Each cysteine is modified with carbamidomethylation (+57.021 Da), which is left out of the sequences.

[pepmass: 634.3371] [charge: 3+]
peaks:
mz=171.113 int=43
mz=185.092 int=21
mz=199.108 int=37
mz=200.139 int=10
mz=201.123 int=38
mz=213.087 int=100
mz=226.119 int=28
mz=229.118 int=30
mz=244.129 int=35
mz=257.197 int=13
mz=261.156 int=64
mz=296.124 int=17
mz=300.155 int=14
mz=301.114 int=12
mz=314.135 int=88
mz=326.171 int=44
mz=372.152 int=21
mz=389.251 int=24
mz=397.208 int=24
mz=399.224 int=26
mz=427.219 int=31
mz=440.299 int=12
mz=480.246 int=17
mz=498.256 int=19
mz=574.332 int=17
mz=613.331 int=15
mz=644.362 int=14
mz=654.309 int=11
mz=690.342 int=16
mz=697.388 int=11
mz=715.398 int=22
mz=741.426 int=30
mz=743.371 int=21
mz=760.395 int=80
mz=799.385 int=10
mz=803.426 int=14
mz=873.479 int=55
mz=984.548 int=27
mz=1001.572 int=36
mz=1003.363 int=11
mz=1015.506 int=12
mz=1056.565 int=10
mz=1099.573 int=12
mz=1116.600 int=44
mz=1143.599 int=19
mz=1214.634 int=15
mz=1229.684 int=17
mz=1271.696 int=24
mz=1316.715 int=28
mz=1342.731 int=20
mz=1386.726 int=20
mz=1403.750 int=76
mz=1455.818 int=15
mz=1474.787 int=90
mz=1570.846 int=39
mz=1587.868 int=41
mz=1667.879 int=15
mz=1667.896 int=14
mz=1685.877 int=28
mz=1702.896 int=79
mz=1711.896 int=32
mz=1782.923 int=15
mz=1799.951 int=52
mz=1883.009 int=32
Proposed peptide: TPDLASSIDKLGENAKKN
Reliability: 99%
Modifications: none
Theoretical neutral mass: 1899.9902 Da
Precursor mass error: -0.4 ppm
Share of listed intensity explained: 79%
Protein match: Probable aconitate hydratase, mitochondrial (aco-2, P34455)
Location: 351-368
Neutral mass: 1899.989 Da
Assignments: 213.087 internal-PD, 1474.787 y14+, 314.135 b3+, 760.395 y7+, 1702.896 y16+, 1403.750 y13+, 261.156 y2+, 873.479 y8+, 1799.951 y17+, 1116.600 y10+, 326.171 internal-PDL, 171.113 a2+, 1587.868 y15+, 1570.846 y15-NH3+, 201.123 internal-SI, 199.108 b2+, 1001.572 y9+, 244.129 y2-NH3+, 427.219 b4+, 229.118 internal-DL, 1685.877 y16-NH3+, 1316.715 y12+, 984.548 y9-NH3+, 399.224 a4+, 389.251 y3+, 397.208 internal-PDLA, 372.152 internal-GENA, 185.092 internal-PD-CO, 743.371 y7-NH3+, 1386.726 y13-NH3+, 498.256 b5+, 296.124 b3-H2O+, 1229.684 y11+, 480.246 b5-H2O+, 574.332 y5+, 1782.923 y17-NH3+, 300.155 internal-DLA, 257.197 internal-KK, 1099.573 y10-NH3+, 301.114 internal-GEN, 654.309 b7-H2O+, 200.139 internal-AK

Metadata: The biological material was derived from Caenorhabditis elegans. Sample conditions: strain: syp-4::ha(ie29); gfp::cosa-1(meIs8); genotype: HA-tagged SYP-4, GFP-tagged COSA-1; material: meiotic nuclei from germline; time: young adult (48 hours after L1); medium: peptone-enriched nematode growth medium with E. coli OP50; treatment: bait: anti-HA antibody (SYP-4::HA); extract: anti-HA immunoprecipitation, in-gel digestion. Digestion enzyme: chymotrypsin.